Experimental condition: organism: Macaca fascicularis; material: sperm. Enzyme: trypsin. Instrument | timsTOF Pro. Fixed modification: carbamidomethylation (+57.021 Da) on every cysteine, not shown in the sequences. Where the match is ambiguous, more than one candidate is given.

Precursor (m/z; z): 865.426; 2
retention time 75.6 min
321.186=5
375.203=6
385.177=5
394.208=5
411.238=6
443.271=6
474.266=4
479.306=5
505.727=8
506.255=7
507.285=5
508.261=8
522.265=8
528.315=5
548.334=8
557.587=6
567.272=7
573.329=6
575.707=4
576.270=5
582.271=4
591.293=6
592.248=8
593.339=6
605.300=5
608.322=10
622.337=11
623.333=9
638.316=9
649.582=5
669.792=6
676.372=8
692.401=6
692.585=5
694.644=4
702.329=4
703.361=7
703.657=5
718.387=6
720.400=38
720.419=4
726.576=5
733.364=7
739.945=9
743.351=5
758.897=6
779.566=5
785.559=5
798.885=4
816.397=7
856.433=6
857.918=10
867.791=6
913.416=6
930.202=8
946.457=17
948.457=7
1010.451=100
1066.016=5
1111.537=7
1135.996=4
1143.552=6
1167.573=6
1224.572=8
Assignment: VFFLNVPFDSIM[Oxidation]ER [0.60]
Labelled peaks:
  1010.451 y8
  505.727 y8^2
  394.208 b3
  720.400 b6
  702.329 y6-CH4SO
  946.457 y8-CH4SO
  474.266 FLNV internal
  522.265 FFLN internal